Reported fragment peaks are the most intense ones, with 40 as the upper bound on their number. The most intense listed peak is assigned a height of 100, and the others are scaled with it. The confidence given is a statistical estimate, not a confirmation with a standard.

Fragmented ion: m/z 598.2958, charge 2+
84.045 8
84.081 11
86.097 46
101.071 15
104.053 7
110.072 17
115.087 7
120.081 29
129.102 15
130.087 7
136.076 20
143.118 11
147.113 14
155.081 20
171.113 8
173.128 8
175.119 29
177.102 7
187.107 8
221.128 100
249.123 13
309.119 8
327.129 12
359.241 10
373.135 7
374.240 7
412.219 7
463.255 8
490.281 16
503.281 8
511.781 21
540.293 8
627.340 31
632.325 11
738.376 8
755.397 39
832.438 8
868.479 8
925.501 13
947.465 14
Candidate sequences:
- TFDTVEENIK 0.99
Modifications: none
Molecular formula: C52H82N12O20
Mass error: +0.2 ppm
Bonds covered: 6 of 9
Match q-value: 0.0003
Observed mass: 1194.577 Da
Residues whose order the peaks leave open: T1-F2, T4-V5, N8-I9
Annotation:
- imm E-H2O, 84.045
- imm K-NH3, 84.081
- imm L/I, 86.097
- imm F, 120.081
- y1-H2O, 129.102
- y1-NH3, 130.087
- y1, 147.113
- a2, 221.128
- b2, 249.123
- internal EEN, 373.135
- y3, 374.240
- y4, 503.281
- y5, 632.325
- y7, 832.438
- y8, 947.465

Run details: Experimental condition: organism: human gut metagenome; material: feces. Proteins were digested with trypsin. The measurements were made on Q Exactive HF.